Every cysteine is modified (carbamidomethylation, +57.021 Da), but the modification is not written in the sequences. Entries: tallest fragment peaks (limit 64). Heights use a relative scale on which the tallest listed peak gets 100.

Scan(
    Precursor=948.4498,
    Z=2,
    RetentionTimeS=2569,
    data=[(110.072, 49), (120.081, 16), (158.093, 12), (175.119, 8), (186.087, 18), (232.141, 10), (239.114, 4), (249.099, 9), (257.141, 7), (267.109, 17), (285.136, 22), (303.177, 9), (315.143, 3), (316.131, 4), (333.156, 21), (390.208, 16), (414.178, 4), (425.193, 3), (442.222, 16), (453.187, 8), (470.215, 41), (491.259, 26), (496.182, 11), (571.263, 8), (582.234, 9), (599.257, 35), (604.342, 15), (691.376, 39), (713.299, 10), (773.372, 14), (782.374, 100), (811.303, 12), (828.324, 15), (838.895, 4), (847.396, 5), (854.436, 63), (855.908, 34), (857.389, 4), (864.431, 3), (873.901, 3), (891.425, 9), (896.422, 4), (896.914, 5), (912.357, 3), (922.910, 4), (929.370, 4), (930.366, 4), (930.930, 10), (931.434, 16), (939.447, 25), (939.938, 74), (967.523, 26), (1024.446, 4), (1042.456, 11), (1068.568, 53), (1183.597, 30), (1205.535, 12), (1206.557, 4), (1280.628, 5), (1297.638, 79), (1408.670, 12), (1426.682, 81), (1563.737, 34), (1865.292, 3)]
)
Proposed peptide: NAFHENDTIYSLTSAGR
Match confidence: medium
Not ruled out: NAFHQ[Deamidated]NDTIYSLTSAGR - very low
The fragments do not clearly separate these candidates.
Explained peaks under the best match: 175.119: y1 +R; 232.141: y2 +G; 303.177: y3 +A; 390.208: y4 +S; 491.259: y5 +T; 604.342: y6 +L; 691.376: y7 +S; 854.436: y8 +Y; 967.523: y9 +I; 1068.568: y10 +T; 1183.597: y11 +D; 1297.638: y12 +N; 1426.682: y13 +E; 1563.737: y14 +H; 782.374: y14²⁺; 855.908: y15²⁺ +F; 891.425: y16²⁺ +A; 186.087: b2 +NA; 333.156: b3 +F; 470.215: b4 +H; 599.257: b5 +E; 713.299: b6 +N; 828.324: b7 +D; 929.370: b8 +T; 1042.456: b9 +I; 1205.535: b10 +Y; 1408.670: y13-H2O; 773.372: y14-H2O²⁺; 847.396: y15-NH3²⁺; 315.143: b3-H2O; 316.131: b3-NH3; 453.187: b4-NH3; 582.234: b5-NH3; 811.303: b7-NH3; 912.357: b8-NH3; 1024.446: b9-H2O; 158.093: a2; 442.222: a4; 571.263: a5; 939.447: prec-H2O²⁺; 939.938: prec-NH3²⁺; 239.114: int. HE-CO; 249.099: int. HE-H2O; 257.141: int. FH-CO; 267.109: int. HE; 285.136: int. FH; 414.178: int. FHE; 496.182: int. HEND; 110.072: imm(H); 120.081: imm(F); 930.366: b8+i

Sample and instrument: The sample was sourced from Homo sapiens. For digestion, trypsin was used. Method used for fragmentation: HCD.